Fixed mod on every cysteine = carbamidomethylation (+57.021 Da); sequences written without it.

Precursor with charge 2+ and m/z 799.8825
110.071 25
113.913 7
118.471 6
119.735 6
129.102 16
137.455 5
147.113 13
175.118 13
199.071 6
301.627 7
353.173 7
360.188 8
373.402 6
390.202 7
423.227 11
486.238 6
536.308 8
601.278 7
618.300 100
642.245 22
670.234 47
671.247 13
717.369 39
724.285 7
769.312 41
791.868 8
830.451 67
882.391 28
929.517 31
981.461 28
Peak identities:
175.118: y1+ +R
390.202: y3+ +SQ
618.300: y5+ +PM
717.369: y6+ +V
830.451: y7+ +L
929.517: y8+ +V
670.234: b6+
769.312: b7+ +V
882.391: b8+ +L
981.461: b9+ +V
601.278: y5-NH3+
199.071: b2-H2O+
642.245: a6+
110.071: Imm-H
Proposed peptides:
  [Acetyl]-SSSNDHVLVPMSQR (90%)
PTMs: acetylation on the N-terminus | Elemental formula: C65H107N21O24S | Matched intensity: 78% | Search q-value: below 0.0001 | Protein: Broad substrate specificity ATP-binding cassette transporter ABCG2 (Abcg2, Q7TMS5) | Species: Mus musculus | Order not fixed by the main ion series: S1-H6, P10-M11, S12-Q13

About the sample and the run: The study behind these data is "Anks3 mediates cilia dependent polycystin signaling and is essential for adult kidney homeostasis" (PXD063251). Organism(s): Mus musculus. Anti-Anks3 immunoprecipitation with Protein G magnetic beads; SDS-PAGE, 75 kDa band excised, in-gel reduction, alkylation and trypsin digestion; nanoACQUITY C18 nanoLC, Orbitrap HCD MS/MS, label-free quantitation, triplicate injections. Recorded for this sample: strain: Pkd1 flox/flox; Pax8rtTA; TetOCre; material: primary kidney cell culture; extract: anti-Anks3 immunoprecipitate, 75 kDa gel band. Enzyme: trypsin. Instrument of acquisition: Q Exactive Plus.